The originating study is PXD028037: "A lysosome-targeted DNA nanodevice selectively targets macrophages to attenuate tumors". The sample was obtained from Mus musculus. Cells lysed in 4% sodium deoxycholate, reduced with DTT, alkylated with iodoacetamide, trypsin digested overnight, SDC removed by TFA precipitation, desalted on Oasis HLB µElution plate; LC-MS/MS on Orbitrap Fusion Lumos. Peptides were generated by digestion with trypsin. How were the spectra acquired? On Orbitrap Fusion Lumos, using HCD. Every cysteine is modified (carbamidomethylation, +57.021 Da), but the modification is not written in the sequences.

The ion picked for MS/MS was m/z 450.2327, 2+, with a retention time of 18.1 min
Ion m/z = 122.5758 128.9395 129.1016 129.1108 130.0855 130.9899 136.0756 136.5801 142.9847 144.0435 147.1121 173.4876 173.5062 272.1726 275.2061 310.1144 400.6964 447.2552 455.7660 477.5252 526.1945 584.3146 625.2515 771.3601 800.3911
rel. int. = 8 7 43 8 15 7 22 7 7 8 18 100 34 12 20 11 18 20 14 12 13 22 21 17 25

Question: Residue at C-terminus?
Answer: Lysine, i.e. K.

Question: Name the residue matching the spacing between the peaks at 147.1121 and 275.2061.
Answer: The match is lysine (K): gap 128.0940, residue mass 128.0950.

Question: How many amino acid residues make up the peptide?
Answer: 8 residues.

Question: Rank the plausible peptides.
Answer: VSEHGDKK [99%]

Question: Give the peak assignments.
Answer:
* 147.1121 = y1+
* 275.2061 = y2+
* 447.2552 = y4+
* 584.3146 = y5+
* 800.3911 = y7+
* 400.6964 = y7++
* 625.2515 = b6+
* 129.1016 = y1-H2O+
* 130.0855 = y1-NH3+
* 310.1144 = HGD internal